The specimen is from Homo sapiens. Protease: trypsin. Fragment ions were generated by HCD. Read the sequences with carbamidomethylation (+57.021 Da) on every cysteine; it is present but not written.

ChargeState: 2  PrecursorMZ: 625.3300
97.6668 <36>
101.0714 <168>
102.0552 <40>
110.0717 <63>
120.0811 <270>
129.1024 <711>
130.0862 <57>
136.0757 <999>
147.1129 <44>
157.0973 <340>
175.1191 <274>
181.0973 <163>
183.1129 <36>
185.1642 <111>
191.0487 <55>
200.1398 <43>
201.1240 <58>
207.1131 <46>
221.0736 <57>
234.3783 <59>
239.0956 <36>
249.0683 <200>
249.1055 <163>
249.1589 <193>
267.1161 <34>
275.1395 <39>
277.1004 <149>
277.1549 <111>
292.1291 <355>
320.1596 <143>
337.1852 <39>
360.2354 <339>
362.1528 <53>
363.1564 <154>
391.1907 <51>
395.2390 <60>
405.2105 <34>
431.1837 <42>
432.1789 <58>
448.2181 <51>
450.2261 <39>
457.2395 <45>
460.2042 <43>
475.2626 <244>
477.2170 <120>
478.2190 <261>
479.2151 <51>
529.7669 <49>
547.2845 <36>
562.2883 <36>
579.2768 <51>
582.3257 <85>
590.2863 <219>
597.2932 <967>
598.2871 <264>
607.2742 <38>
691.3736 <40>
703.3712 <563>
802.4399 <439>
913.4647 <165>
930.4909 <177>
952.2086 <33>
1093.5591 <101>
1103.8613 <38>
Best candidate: [+43.0058]-LYQVLDDGKR (0.99)
Formula: C54H88N16O18
Error: -0.6 ppm
Share of listed intensity explained: 54%
Cleavages seen: 8 of 9
Protein: Nesprin-1 (SYNE1, Q8NF91)
Location: 6746-6755
Protein's organism: Homo sapiens
Neutral mass: 1248.645 Da
Order taken from the database: G8-K9
Labelled peaks: 101.0714 is Imm-Q, 129.1024 is a1, 136.0757 is Imm-Y, 157.0973 is b1, 175.1191 is y1, 292.1291 is int YQ, 320.1596 is b2, 360.2354 is y3, 448.2181 is b3, 457.2395 is y8-NH3 2+, 475.2626 is y4, 529.7669 is b9-NH3 2+, 547.2845 is b4, 590.2863 is y5, 703.3712 is y6, 802.4399 is y7, 913.4647 is y8-NH3, 930.4909 is y8, 1093.5591 is y9